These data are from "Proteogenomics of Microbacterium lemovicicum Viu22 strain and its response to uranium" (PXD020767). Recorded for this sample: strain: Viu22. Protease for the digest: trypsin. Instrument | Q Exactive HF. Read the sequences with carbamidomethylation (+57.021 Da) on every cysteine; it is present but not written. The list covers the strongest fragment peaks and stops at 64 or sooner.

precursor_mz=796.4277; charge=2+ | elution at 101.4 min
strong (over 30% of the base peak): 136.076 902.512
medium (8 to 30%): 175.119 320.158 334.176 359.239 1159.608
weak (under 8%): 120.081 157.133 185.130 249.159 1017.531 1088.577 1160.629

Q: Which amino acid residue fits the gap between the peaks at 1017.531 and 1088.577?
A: The distance between the peaks is 71.046, which fits the residue mass of alanine (A), 71.037.

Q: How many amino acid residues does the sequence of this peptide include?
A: Its length is 15 residues.

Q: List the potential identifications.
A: VGYLAADPAFIDALR, probability 99%

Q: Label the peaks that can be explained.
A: 136.076 imm. Y, 902.512 y8, 320.158 b3, 175.119 y1, 359.239 y3, 334.176 internal-GYL, 1159.608 y11, 120.081 imm. F, 1017.531 y9, 1088.577 y10, 185.130 internal-LA, 157.133 internal-LA-CO